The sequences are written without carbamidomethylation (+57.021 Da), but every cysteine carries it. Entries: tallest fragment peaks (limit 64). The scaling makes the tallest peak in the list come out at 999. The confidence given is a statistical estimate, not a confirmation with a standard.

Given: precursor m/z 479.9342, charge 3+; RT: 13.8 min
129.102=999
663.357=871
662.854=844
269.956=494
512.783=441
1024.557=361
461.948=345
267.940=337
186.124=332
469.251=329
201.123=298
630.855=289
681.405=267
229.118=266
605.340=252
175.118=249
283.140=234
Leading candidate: LDGKPVM[+15.9949]VIGHQK 90%
Modified residues: oxidation on M7 | Monoisotopic mass: 1436.7810 Da | Error: -0.1 ppm | Matched intensity: 77% | Bond coverage: 5 of 12 | Residues the ladder does not order: G3-K4, P5-M7, V8-I9, G10-K13
Peaks accounted for:
129.102=999 = y1-H2O
663.357=871 = y12^2+ isotope
662.854=844 = y12^2+
269.956=494 = ?
512.783=441 = y9^2+
1024.557=361 = y9
461.948=345 = ?
267.940=337 = ?
186.124=332 = internal-GK
469.251=329 = y4
201.123=298 = a2
630.855=289 = y12-CH4SO^2+
681.405=267 = y6
229.118=266 = b2
605.340=252 = y11^2+
175.118=249 = ?
283.140=234 = ?

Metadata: Sample conditions: material: biological traces on historical clothing; extract: SDS-PAGE single band, trypsin digest. Proteins were proteolysed with trypsin. The mass spectrometer was Orbitrap Astral.